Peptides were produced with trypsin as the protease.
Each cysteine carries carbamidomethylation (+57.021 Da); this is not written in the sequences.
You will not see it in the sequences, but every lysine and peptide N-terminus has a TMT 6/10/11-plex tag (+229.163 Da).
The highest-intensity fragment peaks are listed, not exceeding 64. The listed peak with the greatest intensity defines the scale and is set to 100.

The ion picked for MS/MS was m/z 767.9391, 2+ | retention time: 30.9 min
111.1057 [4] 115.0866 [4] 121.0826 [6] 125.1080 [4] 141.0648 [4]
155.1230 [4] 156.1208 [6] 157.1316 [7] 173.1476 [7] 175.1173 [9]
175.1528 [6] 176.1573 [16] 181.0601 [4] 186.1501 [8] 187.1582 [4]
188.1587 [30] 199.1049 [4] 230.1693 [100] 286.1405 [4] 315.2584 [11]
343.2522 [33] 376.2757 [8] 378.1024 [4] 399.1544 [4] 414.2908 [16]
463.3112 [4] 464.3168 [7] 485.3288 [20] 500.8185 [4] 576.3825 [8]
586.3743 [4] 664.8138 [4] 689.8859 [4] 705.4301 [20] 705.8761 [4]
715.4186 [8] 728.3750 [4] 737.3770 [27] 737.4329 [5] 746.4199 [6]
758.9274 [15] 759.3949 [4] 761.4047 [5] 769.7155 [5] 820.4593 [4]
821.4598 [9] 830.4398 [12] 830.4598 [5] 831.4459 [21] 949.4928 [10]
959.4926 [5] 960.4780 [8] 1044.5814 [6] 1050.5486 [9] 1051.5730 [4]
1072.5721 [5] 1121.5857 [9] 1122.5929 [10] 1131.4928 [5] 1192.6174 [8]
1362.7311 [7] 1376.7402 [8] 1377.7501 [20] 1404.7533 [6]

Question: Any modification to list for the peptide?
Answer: No reportable modification.

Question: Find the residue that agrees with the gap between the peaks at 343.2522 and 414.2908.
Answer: Observed difference: 71.0386. Matching residue: alanine (A). Residue mass: 71.0371.

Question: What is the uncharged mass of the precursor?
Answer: The value is 1533.864 Da, the product of (m/z − 1.00728) and 2.

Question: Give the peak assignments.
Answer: 376.2757 -> y_1 +K, 463.3112 -> y_2 +S, 576.3825 -> y_3 +L, 705.4301 -> y_4 +E, 820.4593 -> y_5 +D, 949.4928 -> y_6 +E, 1050.5486 -> y_7 +T, 1121.5857 -> y_8 +A, 1192.6174 -> y_9 +A, 343.2522 -> b_1 +L, 414.2908 -> b_2 +A, 485.3288 -> b_3 +A, 586.3743 -> b_4 +T, 715.4186 -> b_5 +E, 830.4398 -> b_6 +D, 959.4926 -> b_7 +E, 1072.5721 -> b_8 +L, 315.2584 -> a_1, 1044.5814 -> a_8, 758.9274 -> precursor-H2O 2+, 230.1693 -> tag ion, 1122.5929 -> y_8 13C

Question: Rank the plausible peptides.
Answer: LAATEDELSK
Assignment confidence: 99%
Not ruled out: nothing close

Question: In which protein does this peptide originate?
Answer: Malate dehydrogenase (HaLaN_03274, A0A699YDV3, Haematococcus lacustris), residues 281 to 290.

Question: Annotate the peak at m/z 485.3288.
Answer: The peak at m/z 485.3288 is b_3: the first 3 residues (LAA), charge 1+.

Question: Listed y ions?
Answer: y1, y2, y3, y4, y5, y6, y7, y8 and y9.

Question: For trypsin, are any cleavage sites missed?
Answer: No missed sites.